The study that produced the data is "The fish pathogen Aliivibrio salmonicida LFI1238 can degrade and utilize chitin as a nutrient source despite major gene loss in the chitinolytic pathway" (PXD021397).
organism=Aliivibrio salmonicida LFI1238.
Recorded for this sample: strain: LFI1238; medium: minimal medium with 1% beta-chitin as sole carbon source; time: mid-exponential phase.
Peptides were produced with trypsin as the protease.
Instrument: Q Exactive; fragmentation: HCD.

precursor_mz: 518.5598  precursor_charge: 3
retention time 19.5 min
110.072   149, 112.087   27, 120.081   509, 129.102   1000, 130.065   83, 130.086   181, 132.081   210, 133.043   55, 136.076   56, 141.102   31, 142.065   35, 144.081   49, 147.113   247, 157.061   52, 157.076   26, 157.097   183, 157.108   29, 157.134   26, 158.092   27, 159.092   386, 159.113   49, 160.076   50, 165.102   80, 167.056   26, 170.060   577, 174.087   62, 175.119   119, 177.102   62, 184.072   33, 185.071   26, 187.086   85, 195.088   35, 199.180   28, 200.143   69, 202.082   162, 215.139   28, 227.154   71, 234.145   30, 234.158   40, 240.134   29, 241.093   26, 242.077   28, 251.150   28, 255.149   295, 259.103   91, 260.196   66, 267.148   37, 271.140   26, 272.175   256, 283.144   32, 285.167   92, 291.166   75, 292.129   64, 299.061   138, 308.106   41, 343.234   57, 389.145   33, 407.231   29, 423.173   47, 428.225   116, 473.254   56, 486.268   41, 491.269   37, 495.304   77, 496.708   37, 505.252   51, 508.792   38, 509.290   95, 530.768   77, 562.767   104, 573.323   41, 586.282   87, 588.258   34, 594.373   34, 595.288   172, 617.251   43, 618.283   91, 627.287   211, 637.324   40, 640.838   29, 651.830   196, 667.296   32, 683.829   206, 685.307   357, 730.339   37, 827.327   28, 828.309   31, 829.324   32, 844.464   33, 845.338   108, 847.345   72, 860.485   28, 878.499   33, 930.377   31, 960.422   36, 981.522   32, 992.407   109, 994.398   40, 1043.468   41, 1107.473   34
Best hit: GVNSGFFC[Carbamidomethyl]PC[Carbamidomethyl]HGSK
Match confidence: confident, 99%
Backbone bonds with an ion: 10 of 13; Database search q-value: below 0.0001; Protein: Ubiquinol-cytochrome c reductase iron-sulfur subunit (VSAL_I2662, B6ELJ3); Neutral mass: 1552.658 Da
Explained peaks: 110.072 immonium H, 120.081 immonium F, 129.102 a2, 130.086 y1-NH3, 133.043 immonium C(cam), 147.113 y1, 157.097 b2, 234.145 y2, 241.093 int. NSG-H2O, 259.103 int. NSG, 271.140 b3, 291.166 y3, 292.129 int. SGF, 423.173 y7++, 428.225 y4, 496.708 y8++, 588.258 y5, 667.296 y6-H2O, 685.307 y6, 827.327 y7-H2O, 828.309 y7-NH3, 845.338 y7, 992.407 y8